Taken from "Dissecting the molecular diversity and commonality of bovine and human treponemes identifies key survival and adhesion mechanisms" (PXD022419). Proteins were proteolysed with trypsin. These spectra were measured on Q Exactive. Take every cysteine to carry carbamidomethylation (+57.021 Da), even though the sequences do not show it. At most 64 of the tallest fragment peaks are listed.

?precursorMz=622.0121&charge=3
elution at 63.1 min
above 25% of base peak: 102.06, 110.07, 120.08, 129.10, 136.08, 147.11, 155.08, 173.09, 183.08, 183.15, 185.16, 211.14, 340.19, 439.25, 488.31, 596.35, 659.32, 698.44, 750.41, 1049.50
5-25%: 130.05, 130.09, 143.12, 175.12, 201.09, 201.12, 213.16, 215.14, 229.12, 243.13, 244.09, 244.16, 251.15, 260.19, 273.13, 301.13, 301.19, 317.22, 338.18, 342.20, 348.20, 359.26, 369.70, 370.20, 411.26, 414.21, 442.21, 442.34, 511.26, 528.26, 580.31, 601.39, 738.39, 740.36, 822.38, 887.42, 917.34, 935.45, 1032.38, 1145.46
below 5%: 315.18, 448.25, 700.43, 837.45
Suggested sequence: EAEPIHYINVPIEVLK
Confidence in the match: 0.90
Modifications: none | Calculated monoisotopic mass: 1863.0142 Da | Cleavages seen: 7 of 15 | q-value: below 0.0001 | From protein: Aminopeptidase (HMPREF9195_01601, A0AA87NSB9) | Position in protein: 285-300 | Measured neutral mass: 1863.014 Da | Stretches of unproven order: E1-A2, E3-V10
Peak annotations: y1 (147.11); y2 (260.19); y3 (359.26); y4 (488.31); y5 (601.39); y6 (698.44); b2 (201.09); y1-H2O (129.10); y1-NH3 (130.09); b2-H2O (183.08); b6-H2O (659.32); b7-H2O (822.38); b8-H2O (935.45); b9-H2O (1049.50); a1 (102.06); a2 (173.09); PI-CO internal (183.15); VL-CO internal (185.16); EV-CO internal (201.12); PI internal (211.14); VL internal (213.16); IE-CO internal (215.14); EV internal (229.12); IE internal (243.13); IH internal (251.15); HY-CO internal (273.13); HY internal (301.13); EPI internal (340.19); IEV internal (342.20); PIH internal (348.20); IHY internal (414.21); VPIE internal (439.25); PIHY internal (511.26); HYIN internal (528.26); PIHYIN internal (738.39); imm. H (110.07); imm. Y (136.08)